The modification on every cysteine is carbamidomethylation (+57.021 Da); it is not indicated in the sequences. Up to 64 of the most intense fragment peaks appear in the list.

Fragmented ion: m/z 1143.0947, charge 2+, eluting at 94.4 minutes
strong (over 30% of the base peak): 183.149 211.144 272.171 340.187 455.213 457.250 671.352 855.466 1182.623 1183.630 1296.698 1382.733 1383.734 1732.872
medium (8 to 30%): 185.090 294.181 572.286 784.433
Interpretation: LTPLEDSFSINNVALVDGQPR (prob. 0.90)
Modified residues: none
Molecular formula: C100H161N27O34
Precursor neutral mass: 2284.175 Da
Residues whose order the peaks leave open: L1-F8, S9-I10, N11-V13, G18-Q19, P20-R21
Matched peaks: y2 at 272.171, y4 at 457.250, y5 at 572.286, y6 at 671.352, y7 at 784.433, y8 at 855.466, y11 at 1182.623, y13 at 1382.733, b3-H2O at 294.181, int. PL-CO at 183.149, int. PL at 211.144, int. PLE at 340.187, int. PLED at 455.213

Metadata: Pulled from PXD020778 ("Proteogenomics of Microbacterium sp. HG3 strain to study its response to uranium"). Species: Microbacterium sp. Proteolytic enzyme: trypsin. MS/MS acquired on Q Exactive HF.